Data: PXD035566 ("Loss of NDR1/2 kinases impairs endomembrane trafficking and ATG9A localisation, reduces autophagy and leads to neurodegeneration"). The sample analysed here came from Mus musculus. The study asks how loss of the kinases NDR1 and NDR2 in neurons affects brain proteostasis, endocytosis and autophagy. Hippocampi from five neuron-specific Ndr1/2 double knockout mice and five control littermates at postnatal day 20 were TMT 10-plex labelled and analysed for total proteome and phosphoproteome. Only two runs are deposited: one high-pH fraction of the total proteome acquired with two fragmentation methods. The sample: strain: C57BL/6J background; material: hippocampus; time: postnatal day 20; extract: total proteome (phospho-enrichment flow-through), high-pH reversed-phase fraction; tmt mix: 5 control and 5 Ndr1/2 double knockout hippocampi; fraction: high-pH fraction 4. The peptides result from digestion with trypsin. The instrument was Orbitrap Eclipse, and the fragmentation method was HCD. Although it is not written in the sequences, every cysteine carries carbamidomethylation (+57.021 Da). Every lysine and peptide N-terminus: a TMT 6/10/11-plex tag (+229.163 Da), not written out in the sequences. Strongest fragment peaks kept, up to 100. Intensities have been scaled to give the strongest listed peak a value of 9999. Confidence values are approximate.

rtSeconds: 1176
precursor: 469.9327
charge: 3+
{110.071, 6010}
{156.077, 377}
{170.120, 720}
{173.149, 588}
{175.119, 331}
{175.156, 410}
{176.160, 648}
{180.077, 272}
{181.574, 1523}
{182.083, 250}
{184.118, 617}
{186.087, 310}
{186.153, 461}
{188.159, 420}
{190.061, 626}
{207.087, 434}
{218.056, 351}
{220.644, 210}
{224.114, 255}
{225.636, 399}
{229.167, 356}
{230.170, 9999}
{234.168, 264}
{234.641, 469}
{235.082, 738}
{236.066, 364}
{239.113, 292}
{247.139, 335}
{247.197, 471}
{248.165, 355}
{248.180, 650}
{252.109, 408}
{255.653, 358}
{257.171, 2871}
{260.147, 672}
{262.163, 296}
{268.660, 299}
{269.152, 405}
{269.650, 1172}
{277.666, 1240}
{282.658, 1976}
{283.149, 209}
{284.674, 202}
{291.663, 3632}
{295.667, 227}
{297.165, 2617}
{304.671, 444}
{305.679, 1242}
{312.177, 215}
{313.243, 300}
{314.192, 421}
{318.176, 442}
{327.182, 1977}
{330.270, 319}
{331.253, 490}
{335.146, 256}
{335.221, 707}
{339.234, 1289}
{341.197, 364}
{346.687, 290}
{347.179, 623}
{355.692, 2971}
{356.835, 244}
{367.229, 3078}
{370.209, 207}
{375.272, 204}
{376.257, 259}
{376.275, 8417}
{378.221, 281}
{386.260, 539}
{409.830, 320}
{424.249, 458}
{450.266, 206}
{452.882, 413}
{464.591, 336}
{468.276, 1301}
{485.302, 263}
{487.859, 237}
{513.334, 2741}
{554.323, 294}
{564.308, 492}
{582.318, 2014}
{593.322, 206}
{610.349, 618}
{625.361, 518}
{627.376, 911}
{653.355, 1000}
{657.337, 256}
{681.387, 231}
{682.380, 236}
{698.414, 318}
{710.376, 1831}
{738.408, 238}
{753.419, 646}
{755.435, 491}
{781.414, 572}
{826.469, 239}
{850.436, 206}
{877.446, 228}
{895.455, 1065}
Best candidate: HTNAGANHK (99%)
Monoisotopic mass: 1406.7784 Da | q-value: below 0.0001 | Taxon: Mus musculus | Neutral mass: 1406.776 Da | Order not fixed by the main ion series: none
Ions assigned:
- immonium H, 110.071
- b1 2+, 184.118
- internal-NA, 186.087
- internal-NH-CO, 224.114
- b2-H2O 2+, 225.636
- whole tag, 230.170
- b2 2+, 234.641
- internal-NH, 252.109
- y2 2+, 257.171
- b3-H2O 2+, 282.658
- b3-NH3 2+, 283.149
- b3 2+, 291.663
- y3-NH3 2+, 305.679
- y3 2+, 314.192
- b4-H2O 2+, 318.176
- b4 2+, 327.182
- a1, 339.234
- y4-NH3 2+, 341.197
- b5-H2O 2+, 346.687
- b5-NH3 2+, 347.179
- b5 2+, 355.692
- b1, 367.229
- y1, 376.275
- y5 2+, 378.221
- b2-H2O, 450.266
- b2, 468.276
- y2, 513.334
- a3, 554.323
- b3-H2O, 564.308
- b3, 582.318
- y3-NH3, 610.349
- a4, 625.361
- y3, 627.376
- b4, 653.355
- y4-NH3, 681.387
- a5, 682.380
- y4, 698.414
- b5, 710.376
- y5-NH3, 738.408
- a6, 753.419
- y5, 755.435
- b6, 781.414
- y6, 826.469
- b7-H2O, 877.446
- b7, 895.455